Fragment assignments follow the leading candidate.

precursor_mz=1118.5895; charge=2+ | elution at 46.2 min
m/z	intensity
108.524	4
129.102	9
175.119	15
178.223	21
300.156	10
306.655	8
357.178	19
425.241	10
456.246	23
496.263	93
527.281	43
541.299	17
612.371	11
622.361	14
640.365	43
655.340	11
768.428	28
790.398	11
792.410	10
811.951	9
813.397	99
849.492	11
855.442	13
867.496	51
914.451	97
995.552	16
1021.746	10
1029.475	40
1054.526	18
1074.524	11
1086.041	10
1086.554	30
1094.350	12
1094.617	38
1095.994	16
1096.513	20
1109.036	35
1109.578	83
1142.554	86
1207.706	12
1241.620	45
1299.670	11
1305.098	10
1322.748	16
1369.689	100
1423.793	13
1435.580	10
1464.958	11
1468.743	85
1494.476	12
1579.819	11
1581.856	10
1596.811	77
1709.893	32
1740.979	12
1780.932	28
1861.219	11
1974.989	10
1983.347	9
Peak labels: 1369.69 (y12); 813.40 (y7); 914.45 (y8); 496.26 (y4); 1142.55 (y10); 1468.74 (y13); 1109.58 (precursor-H2O²⁺); 1596.81 (y14); 867.50 (b9); 1241.62 (y11); 527.28 (b6); 640.37 (b7); 1029.48 (y9); 1094.62 (b11); 1709.89 (y15); 1780.93 (y16); 768.43 (b8); 456.25 (b5); 357.18 (b4); 995.55 (b10); 1322.75 (b13); 175.12 (y1); 622.36 (b7-H2O); 1423.79 (b14); 855.44 (y15²⁺); 1207.71 (b12); 849.49 (b9-H2O); 612.37 (a7); 790.40 (y14-NH3²⁺); 300.16 (int GLE)
Top hit: GGLEVALQVQVLDTPGYPHSR
Est. probability: 99%
Modified residues: none | Formula: C99H158N28O31 | Precursor neutral mass: 2235.164 Da | Order not fixed by the main ion series: G1-E4, P15-Y17, P18-S20

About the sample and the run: Recorded for this sample: run type: standard. How were the ions fragmented? By HCD. Source: synthetic peptides.